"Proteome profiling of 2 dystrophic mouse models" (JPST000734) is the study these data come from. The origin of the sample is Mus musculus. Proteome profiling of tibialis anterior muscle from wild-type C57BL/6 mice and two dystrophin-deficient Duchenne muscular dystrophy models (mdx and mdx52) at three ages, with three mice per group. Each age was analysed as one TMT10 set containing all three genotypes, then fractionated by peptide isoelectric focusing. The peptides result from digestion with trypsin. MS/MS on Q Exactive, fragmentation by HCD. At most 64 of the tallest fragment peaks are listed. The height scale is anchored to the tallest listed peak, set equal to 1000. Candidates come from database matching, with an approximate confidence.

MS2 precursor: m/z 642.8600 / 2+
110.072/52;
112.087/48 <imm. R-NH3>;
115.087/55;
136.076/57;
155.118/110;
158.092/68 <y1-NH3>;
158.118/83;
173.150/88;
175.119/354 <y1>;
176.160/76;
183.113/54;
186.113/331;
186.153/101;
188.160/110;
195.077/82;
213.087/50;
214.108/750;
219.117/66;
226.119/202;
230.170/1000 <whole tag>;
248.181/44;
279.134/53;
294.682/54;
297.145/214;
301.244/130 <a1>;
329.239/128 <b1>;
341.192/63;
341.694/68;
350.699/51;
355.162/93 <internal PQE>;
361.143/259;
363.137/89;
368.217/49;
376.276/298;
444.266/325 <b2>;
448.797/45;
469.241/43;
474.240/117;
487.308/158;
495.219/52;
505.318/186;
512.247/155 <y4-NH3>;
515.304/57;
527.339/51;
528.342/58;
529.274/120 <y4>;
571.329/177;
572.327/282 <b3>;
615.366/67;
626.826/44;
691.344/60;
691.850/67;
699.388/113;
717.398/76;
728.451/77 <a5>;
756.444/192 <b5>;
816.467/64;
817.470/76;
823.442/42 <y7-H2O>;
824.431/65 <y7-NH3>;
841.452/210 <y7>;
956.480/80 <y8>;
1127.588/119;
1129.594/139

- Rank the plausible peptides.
  [TMT6plex]-VDQALPQER, 98%

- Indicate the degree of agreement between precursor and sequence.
  The expected m/z is 642.8591, making the error +1.4 ppm.